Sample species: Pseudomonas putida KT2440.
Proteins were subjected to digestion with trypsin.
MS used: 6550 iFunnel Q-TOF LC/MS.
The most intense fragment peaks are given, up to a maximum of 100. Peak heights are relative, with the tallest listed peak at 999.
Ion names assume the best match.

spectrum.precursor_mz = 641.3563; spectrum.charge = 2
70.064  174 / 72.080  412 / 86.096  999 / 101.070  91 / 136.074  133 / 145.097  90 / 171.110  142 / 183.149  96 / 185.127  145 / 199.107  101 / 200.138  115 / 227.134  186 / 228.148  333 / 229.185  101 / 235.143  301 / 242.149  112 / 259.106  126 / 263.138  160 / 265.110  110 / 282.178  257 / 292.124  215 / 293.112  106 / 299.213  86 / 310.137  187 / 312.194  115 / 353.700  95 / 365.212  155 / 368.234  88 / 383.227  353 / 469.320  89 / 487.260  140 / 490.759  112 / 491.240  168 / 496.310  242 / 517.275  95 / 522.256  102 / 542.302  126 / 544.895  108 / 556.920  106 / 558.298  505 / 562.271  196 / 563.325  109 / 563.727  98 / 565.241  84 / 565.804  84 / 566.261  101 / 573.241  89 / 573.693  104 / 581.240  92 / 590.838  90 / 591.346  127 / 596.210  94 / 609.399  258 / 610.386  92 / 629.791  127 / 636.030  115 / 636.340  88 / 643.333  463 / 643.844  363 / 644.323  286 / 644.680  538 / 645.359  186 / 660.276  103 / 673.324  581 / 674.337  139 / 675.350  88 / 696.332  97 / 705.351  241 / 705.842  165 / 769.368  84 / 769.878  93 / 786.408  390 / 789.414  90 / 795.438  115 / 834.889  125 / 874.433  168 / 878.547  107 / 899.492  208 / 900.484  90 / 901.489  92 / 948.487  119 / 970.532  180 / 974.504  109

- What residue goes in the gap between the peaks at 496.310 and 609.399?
  Delta = 113.089; match: leucine or isoleucine (L/I) (residue mass 113.084).

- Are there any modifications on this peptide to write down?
  None.

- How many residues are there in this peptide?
  13 amino acid residues.

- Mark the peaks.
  [(487.260, "y_5"), (558.298, "y_6 +A"), (673.324, "y_7 +D"), (786.408, "y_8 +L"), (899.492, "y_9 +L"), (970.532, "y_10 +A"), (590.838, "y_12++ +PL"), (199.107, "b_2 +TP"), (312.194, "b_3 +L"), (383.227, "b_4 +A"), (496.310, "b_5 +L"), (609.399, "b_6 +L"), (365.212, "b_4-H2O"), (171.110, "a_2"), (70.064, "Imm-P"), (86.096, "Imm-L/I"), (591.346, "y_12++ M+1")]

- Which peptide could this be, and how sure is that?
  TPLALLDAPASGR
Confidence in the match: 0.99

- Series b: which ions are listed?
  b2, b3, b4, b5 and b6.

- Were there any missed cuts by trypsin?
  None were missed.

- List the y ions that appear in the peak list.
  y5, y6, y7, y8, y9, y10 and y12.